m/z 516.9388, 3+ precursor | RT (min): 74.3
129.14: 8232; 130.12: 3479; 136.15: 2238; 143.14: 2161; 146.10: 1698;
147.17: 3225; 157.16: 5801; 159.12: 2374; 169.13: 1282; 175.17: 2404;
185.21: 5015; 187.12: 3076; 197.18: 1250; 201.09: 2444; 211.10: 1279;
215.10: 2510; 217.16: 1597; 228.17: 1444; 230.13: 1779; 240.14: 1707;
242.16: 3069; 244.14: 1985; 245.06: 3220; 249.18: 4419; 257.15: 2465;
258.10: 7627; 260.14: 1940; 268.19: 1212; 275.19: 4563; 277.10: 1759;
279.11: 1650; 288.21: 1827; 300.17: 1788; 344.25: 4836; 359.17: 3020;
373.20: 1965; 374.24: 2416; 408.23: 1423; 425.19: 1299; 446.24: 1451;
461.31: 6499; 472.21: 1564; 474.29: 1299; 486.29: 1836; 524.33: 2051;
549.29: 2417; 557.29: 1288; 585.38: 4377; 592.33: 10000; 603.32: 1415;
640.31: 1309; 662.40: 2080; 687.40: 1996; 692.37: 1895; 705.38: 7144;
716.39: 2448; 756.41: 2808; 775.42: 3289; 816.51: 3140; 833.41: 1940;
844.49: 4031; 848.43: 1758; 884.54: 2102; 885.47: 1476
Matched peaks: 147.17 [y1]; 275.19 [y2]; 374.24 [y3]; 461.31 [y4]; 592.33 [y5]; 705.38 [y6]; 833.41 [y7]; 242.16 [b2]; 486.29 [b4]; 585.38 [b5]; 716.39 [b6]; 359.17 [b6++]; 844.49 [b7]; 129.14 [y1-H2O]; 257.15 [y2-H2O]
Proposed sequence: LKDEVMQIMSVQK
Est. probability: 99%
Mods: none; Molecular formula: C66H117N17O21S2; Precursor error: -6.8 ppm; Backbone bonds with an ion: 10 of 12; Protein match: Small ribosomal subunit protein uS5 (AB1Y20_004069, A0AB34J8R8); Species: Prymnesium parvum; Order taken from the database: L1-K2, D3-E4

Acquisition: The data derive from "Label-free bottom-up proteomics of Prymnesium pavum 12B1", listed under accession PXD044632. The sample material stems from Prymnesium parvum. Conditions of this sample: strain: 12B1; material: lyophilized cell pellet; extract: tryptic peptides (urea/SDS lysate). Protein digestion was performed with trypsin. Instrument and fragmentation method: Orbitrap Fusion, HCD. Fragment m/z values are accurate only to about 0.5.